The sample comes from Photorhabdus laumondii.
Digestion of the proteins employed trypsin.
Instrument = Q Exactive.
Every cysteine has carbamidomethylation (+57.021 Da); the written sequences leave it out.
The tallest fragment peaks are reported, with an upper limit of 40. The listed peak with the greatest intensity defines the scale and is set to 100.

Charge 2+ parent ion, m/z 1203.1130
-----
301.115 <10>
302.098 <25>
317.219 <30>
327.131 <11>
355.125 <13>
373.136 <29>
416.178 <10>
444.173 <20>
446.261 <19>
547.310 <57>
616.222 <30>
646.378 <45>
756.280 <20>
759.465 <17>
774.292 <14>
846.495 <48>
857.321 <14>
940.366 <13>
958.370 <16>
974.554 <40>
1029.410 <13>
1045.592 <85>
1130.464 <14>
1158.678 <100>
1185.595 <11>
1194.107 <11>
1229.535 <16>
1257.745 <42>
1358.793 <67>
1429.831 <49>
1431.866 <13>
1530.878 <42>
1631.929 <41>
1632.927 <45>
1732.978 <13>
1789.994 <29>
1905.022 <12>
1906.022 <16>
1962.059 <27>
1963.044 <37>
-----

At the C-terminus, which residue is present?
That is lysine (K).

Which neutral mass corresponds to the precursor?
From (m/z − 1.00728) × 2 we get 2404.211 Da.

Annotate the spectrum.
317.219	y_3 +GLK
446.261	y_4 +E
547.310	y_5 +T
646.378	y_6 +V
759.465	y_7 +I
846.495	y_8 +S
974.554	y_9 +Q
1045.592	y_10 +A
1158.678	y_11 +L
1257.745	y_12 +V
1358.793	y_13 +T
1429.831	y_14 +A
1530.878	y_15 +T
1631.929	y_16 +T
1732.978	y_17 +T
1789.994	y_18 +G
1905.022	y_19 +D
1962.059	y_20 +G
302.098	b_3 +AN(deam)D
373.136	b_4 +A
444.173	b_5 +A
616.222	b_7 +GD
774.292	b_9 +GT
355.125	b_4-H2O
756.280	b_9-H2O
857.321	b_10-H2O
958.370	b_11-H2O
1029.410	b_12-H2O
1130.464	b_13-H2O
1229.535	b_14-H2O
416.178	a_5
1194.107	parent-H2O++
301.115	AGDG internal
1632.927	y_16 M+1
1906.022	y_19 M+1
1963.044	y_20 M+1

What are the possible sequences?
AN(deam)DAAGDGTTTATVLAQSIVTEGLK
Certainty: probable, 95%

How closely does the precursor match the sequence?
The m/z calculates to 1203.1057, so the error is +6.0 ppm.

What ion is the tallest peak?
m/z 1158.678: y_11, the last 11 residues (LAQSIVTEGLK), charge 1+.

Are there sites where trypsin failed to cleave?
None were missed.